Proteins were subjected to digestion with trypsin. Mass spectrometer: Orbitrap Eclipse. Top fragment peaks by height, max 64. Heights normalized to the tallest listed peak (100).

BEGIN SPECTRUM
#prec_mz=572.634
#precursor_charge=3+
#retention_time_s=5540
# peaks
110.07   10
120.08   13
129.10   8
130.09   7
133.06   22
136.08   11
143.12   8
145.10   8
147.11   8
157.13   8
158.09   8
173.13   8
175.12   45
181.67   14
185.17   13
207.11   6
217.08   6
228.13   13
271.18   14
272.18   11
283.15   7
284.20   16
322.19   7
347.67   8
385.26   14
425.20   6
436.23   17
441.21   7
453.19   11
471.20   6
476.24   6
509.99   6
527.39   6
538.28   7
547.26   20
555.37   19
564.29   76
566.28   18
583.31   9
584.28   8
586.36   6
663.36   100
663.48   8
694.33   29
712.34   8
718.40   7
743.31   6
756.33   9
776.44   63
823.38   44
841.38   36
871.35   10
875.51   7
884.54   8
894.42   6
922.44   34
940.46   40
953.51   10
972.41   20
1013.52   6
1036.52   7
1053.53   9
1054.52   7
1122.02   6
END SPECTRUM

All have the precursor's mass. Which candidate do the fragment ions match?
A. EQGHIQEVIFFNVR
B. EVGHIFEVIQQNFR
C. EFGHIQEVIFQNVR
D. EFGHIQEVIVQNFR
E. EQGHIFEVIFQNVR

D, sequence EFGHIQEVIVQNFR. Totals of matched b and y ions: 1 for A, 4 for B, 10 for C, 13 for D and 8 for E.

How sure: firm
Annotation: 175.12 is y1 +R, 322.19 is y2 +F, 436.23 is y3 +N, 564.29 is y4 +Q, 663.36 is y5 +V, 776.44 is y6 +I, 875.51 is y7 +V, 471.20 is b4, 584.28 is b5 +I, 712.34 is b6 +Q, 841.38 is b7 +E, 940.46 is b8 +V, 1053.53 is b9 +I, 158.09 is y1-17, 547.26 is y4-17, 453.19 is b4-18, 566.28 is b5-18, 694.33 is b6-18, 347.67 is b6-18(2+), 823.38 is b7-18, 922.44 is b8-18, 1036.52 is b9-17, 228.13 is VQ internal, 110.07 is imm(H), 120.08 is imm(F)